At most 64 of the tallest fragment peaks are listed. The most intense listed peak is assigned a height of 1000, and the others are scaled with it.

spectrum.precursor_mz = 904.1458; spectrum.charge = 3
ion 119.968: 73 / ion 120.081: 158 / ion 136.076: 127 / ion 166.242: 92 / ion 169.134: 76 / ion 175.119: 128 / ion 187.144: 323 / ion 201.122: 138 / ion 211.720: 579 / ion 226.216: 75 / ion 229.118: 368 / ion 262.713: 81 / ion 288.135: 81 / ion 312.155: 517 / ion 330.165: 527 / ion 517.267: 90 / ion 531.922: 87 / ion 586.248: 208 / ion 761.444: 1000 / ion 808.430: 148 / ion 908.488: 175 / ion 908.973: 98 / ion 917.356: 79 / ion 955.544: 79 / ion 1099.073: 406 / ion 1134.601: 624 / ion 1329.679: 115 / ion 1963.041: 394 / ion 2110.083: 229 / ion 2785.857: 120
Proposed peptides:
* LDTIASFFSIGVIPTGSQDPYGLRR [0.90]
Modifications: none
Error: +1.1 ppm
Explained intensity: 68%
Cleavages seen: 9 of 24
Protein: Glycine--tRNA ligase beta subunit (glyS, P54381)
Taxon: Bacillus subtilis
Measured neutral mass: 2709.416 Da
Peak assignments: y1 = 175.12, y6 = 761.44, y15++ = 808.43, y17++ = 908.49, y18 = 1963.04, y20++ = 1099.07, y21++ = 1134.60, b2 = 229.12, b3 = 330.17, b3-H2O = 312.16, a2 = 201.12, internal PTGSQD = 586.25, Imm-F = 120.08, Imm-Y = 136.08

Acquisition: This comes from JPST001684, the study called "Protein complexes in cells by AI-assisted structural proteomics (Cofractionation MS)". Source organism: Bacillus subtilis subsp. subtilis str. 168. Recorded for this sample: strain: 168. The peptides result from digestion with trypsin. Instrument for these spectra: Q Exactive.